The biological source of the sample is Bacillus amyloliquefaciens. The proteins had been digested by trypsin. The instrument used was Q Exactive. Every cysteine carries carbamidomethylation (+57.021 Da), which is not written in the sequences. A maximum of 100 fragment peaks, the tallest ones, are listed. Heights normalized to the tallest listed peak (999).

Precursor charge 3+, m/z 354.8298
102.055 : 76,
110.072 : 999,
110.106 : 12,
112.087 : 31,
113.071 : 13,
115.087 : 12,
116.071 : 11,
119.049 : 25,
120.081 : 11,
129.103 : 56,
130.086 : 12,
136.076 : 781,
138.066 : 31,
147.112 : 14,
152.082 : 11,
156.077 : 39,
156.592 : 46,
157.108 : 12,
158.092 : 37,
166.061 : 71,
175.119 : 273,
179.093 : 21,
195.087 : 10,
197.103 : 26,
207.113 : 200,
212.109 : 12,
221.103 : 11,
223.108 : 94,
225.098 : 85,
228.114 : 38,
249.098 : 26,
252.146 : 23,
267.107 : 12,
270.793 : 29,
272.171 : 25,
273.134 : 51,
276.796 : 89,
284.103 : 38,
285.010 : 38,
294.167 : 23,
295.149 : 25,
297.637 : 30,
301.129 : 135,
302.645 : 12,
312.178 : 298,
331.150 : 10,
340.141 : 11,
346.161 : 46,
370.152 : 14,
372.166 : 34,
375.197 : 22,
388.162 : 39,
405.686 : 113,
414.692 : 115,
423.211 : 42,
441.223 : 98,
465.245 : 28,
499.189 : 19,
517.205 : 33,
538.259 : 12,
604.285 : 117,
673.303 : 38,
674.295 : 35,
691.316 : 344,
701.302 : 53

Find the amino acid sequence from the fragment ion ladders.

Precursor neutral mass is 1061.468 Da (m/z 354.8298, charge state 3+).

The y ions, taken from the C-terminus, build up from water plus a proton (19.018):
y1 175.119: +156.101 = R
y2 312.178: +137.059 = H
y3 441.223: +129.045 = E
y4 604.285: +163.062 = Y
y5 691.316: +87.031 = S
How far from the last y ion to MH+? 371.16 = an unresolved gap

Combined: [gap 371.16]SYEHR. These steps give only the mass of each gap.

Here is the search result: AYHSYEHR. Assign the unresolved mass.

371.16: AYH, 371.159 by calculation
Whole peptide: calculated 1061.468 Da, measured 1061.468.

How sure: 99%
Identified fragments: E immonium (102.055) | H immonium (110.072) | R-NH3 immonium (112.087) | Y immonium (136.076) | y2^2+ (156.592) | y1-H2O (157.108) | y1-NH3 (158.092) | y1 (175.119) | int(HS-CO) (197.103) | a2 (207.113) | y3-H2O^2+ (212.109) | int(HS) (225.098) | int(EH-H2O) (249.098) | int(EH) (267.107) | int(YH-CO) (273.134) | y6^3+ (276.796) | y2-H2O (294.167) | y2-NH3 (295.149) | int(YH) (301.129) | y4^2+ (302.645) | y2 (312.178) | y7^3+ (331.150) | y5^2+ (346.161) | int(YHS-H2O) (370.152) | b3 (372.166) | int(YHS) (388.162) | y6-H2O^2+ (405.686) | y6^2+ (414.692) | y3-H2O (423.211) | y3 (441.223) | int(HSYE) (517.205) | y4 (604.285) | y5-H2O (673.303) | y5-NH3 (674.295) | y5 (691.316)